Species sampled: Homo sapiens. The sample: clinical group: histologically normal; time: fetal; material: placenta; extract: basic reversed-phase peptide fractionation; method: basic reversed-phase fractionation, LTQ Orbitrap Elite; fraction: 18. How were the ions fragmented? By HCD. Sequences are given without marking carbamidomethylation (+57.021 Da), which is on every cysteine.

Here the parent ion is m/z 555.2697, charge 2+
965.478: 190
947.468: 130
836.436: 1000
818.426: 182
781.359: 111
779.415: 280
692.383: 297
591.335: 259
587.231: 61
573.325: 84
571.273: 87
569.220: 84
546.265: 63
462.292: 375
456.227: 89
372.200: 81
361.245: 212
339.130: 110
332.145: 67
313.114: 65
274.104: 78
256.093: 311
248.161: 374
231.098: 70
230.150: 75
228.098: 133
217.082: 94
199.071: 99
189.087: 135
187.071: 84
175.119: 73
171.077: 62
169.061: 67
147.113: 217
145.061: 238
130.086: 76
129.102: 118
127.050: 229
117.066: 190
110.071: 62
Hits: {"GSEGSTQ[Deamidated]TLTK": 0.99}
PTMs: deamidation on Q7
Formula: C44H76N12O21
Calculated mass: 1108.5248 Da
Share of listed intensity explained: 87%
Source protein: Protein S100-P (S100P, P25815)
Location: 20-30
Stretches of unproven order: G1-S2
Labelled peaks: {"y1+": 147.113, "y2+": 248.161, "y3+": 361.245, "y4+": 462.292, "y5+": 591.335, "y6+": 692.383, "y7+": 779.415, "y8+": 836.436, "y9+": 965.478, "b2+": 145.061, "b3+": 274.104, "y1-H2O+": 129.102, "y1-NH3+": 130.086, "y2-H2O+": 230.150, "y5-H2O+": 573.325, "y8-H2O+": 818.426, "y9-H2O+": 947.468, "b2-H2O+": 127.050, "b3-H2O+": 256.093, "b4-H2O+": 313.114, "a2+": 117.066, "parent-H2O++": 546.265, "EG-H2O internal": 169.061, "ST-H2O internal": 171.077, "EG internal": 187.071, "ST internal": 189.087, "SE-H2O internal": 199.071, "SE internal": 217.082, "TQ[Deamidated] internal": 231.098, "TQ[Deamidated]T internal": 332.145}